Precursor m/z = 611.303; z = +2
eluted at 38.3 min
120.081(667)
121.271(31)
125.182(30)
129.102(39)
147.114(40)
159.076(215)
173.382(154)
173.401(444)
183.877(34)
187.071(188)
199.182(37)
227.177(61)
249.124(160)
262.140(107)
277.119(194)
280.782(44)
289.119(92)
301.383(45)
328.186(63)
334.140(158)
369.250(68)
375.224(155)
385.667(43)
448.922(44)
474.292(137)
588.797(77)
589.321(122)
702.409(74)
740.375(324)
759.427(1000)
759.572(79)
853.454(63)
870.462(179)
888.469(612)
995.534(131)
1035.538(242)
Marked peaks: 147.114 -> y1, 262.140 -> y2, 375.224 -> y3, 474.292 -> y4, 589.321 -> y5, 702.409 -> y6, 759.427 -> y7, 888.469 -> y8, 1035.538 -> y9, 187.071 -> b2, 334.140 -> b3, 129.102 -> y1-H2O, 870.462 -> y8-H2O, 159.076 -> a2, 249.124 -> int FE-CO, 277.119 -> int FE, 328.186 -> int LDV, 120.081 -> imm(F)
Likeliest peptide: DAFEGLDVLDK
Assignment confidence: 99%
Other possibilities: nothing close
Mods: none; Formula: C54H84N12O20; Source protein: Methionine synthase (metH, A0A0D8FYZ1); Location: 833-843; Precursor neutral mass: 1220.591 Da; Order not shown by the fragments: D1-A2

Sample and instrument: Species sampled: Ferrimicrobium acidiphilum DSM 19497. Sample conditions: run type: fraction series; strain: DSM 19497; material: cells; fraction: basic reverse phase fraction 06. The proteins had been digested by trypsin. MS/MS on Orbitrap Fusion, fragmentation by HCD.